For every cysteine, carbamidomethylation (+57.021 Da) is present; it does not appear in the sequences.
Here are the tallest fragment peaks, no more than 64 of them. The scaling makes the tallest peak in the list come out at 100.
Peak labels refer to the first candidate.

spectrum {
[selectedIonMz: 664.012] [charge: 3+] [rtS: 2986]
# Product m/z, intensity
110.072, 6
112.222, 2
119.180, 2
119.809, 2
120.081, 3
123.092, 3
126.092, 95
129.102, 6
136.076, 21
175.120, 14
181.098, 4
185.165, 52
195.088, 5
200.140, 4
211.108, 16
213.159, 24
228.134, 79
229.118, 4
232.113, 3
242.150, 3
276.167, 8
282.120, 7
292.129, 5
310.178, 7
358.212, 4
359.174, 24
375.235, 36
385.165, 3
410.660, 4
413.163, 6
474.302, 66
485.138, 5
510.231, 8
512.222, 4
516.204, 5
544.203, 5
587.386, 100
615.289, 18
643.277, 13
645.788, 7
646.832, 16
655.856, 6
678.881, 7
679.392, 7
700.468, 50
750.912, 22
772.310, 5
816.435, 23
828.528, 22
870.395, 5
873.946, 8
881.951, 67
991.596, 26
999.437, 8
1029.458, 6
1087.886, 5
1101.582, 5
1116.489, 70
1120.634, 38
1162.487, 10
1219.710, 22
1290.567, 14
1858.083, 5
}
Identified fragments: imm. H 110.072, imm. Y 136.076, y1 175.120, LV-CO internal 185.165, GH internal 195.088, a2 200.140, b2-NH3 211.108, LV internal 213.159, b2 228.134, VE internal 229.118, QI internal 242.150, y2 276.167, SGH internal 282.120, YQ internal 292.129, y3-NH3 358.212, b3 359.174, y3 375.235, MSGH internal 413.163, y4 474.302, y5 587.386, b11(2+) 645.788, y11(2+) 678.881, y6 700.468, y13(2+) 750.912, y14(2+) 816.435, y7 828.528, b8 870.395, y15(2+) 881.951, y8 991.596, b9 999.437, y9 1120.634, b10 1162.487, y10 1219.710, b11 1290.567
Sequences that fit:
  (ac)-GKMMSGHVEYQILVVTR (0.98)
PTMs: acetylation on the N-terminus; Elemental formula: C87H144N24O25S2; Theoretical neutral mass: 1989.0176 Da; Backbone bonds with an ion: 14 of 16; Source protein: HCLS1-binding protein 3 (HS1BP3, Q53T59)

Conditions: Species sampled: Homo sapiens. Peptides were produced with trypsin as the protease. The experiment used HCD for fragmentation.